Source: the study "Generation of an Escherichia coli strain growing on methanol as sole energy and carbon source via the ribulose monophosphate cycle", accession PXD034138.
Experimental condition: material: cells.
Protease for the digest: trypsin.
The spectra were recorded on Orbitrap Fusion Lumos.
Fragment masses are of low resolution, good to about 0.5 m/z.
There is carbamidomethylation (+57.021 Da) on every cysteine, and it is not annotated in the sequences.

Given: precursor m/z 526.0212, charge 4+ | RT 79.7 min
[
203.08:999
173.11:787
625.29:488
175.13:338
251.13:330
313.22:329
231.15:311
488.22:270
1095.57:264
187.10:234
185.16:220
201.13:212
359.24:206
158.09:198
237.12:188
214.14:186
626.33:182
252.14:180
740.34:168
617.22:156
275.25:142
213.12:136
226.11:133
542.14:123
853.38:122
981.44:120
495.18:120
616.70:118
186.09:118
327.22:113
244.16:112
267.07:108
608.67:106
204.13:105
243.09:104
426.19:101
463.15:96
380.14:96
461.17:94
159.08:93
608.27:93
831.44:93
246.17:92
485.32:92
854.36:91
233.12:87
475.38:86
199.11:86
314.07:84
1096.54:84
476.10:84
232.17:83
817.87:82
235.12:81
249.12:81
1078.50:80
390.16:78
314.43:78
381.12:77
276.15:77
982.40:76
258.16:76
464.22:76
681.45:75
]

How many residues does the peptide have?
17 residues long.

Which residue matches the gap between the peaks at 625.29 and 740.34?
The gap equals 115.05 and corresponds to aspartate (D), which has a residue mass of 115.03.

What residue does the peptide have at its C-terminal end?
Arginine, R.

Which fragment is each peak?
y(1) +R	175.13
y(2) +A	246.17
y(3) +I	359.24
y(4) +E	488.22
y(5) +H	625.29
y(5)²⁺	313.22
y(6) +D	740.34
y(7) +L	853.38
y(8) +K	981.44
y(9) +N	1095.57
y(1)-NH3	158.09
y(9)-NH3	1078.50
b(4)-H2O	461.17
a(2)	251.13
y(8) 13C	982.40
y(9) 13C	1096.54

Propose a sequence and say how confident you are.
FMSLFDKHNKLDHEIAR (very high, 99%)

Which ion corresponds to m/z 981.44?
The ion observed at m/z 981.44 is y(8). It represents the last 8 residues (KLDHEIAR), charge 1+.

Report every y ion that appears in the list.
y1, y2, y3, y4, y5, y6, y7, y8 and y9.

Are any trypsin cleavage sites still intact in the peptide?
Yes, 2: after K7 and K10.